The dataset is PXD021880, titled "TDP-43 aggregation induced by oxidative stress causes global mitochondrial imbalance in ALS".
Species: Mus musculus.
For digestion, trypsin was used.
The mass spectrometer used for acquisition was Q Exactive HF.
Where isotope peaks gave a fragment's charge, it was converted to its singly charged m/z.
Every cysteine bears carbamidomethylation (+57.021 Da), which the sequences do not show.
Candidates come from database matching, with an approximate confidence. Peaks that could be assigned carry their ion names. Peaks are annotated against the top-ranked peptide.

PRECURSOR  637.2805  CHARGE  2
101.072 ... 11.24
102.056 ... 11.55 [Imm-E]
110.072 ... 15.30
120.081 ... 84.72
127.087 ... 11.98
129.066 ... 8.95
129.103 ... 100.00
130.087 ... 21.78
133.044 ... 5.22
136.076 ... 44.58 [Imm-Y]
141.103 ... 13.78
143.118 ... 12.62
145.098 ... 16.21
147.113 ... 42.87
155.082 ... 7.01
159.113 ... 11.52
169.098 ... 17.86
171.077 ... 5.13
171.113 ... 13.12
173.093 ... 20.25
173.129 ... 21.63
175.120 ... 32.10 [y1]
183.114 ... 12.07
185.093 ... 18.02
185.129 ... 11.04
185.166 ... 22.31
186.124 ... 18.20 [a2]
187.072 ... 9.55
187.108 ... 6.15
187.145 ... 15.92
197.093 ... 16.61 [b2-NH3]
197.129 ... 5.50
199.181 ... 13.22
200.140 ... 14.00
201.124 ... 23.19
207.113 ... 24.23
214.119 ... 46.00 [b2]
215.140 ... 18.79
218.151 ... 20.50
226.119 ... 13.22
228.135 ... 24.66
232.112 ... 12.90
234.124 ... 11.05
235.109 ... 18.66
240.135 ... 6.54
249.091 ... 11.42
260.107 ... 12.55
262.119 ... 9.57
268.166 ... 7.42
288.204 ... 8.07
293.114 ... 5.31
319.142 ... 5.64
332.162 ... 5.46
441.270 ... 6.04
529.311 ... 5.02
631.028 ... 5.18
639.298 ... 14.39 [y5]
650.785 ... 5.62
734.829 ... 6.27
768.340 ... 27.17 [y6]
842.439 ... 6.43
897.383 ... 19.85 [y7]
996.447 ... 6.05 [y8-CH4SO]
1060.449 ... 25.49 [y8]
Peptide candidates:
1) VNYEESMM(+15.99)VR	50%
2) VNYEESM(+15.99)MVR	50%
Protein: Neuroguidin (Ngdn, Q9DB96)
Protein's organism: Mus musculus
Measured neutral mass: 1272.546 Da